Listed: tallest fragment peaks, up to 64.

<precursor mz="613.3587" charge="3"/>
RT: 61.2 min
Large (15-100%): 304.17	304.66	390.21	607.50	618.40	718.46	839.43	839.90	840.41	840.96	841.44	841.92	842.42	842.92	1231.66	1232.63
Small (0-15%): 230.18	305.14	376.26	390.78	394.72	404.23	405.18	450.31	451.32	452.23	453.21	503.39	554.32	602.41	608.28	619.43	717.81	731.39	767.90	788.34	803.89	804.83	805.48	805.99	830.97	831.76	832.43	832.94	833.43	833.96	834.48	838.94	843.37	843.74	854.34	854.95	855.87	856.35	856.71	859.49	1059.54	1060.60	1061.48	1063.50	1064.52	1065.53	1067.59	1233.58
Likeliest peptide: (tmtpro)-VVDLGAAEGDK(tmtpro)R - 99%
Matched intensity: 22% | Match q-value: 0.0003
Assigned peaks: 304.17 -> y2++, 376.26 -> a1, 390.21 -> y4++, 404.23 -> b1, 405.18 -> b1 isotope, 503.39 -> b2, 554.32 -> y8++, 618.40 -> b3, 619.43 -> b3 isotope, 717.81 -> y11++, 731.39 -> b4, 788.34 -> b5, 832.94 -> b11++, 859.49 -> b6, 1059.54 -> b8, 1231.66 -> b10

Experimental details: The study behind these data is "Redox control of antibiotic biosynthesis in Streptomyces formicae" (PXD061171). The sample originates from Streptomyces formicae. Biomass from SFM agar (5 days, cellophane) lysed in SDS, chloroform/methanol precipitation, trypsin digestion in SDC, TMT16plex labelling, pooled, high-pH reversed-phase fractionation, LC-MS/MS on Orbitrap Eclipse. Digestion was done with trypsin. Instrument = Orbitrap Eclipse; fragmentation = CID. The fragment scans are low resolution (about ±0.5 m/z).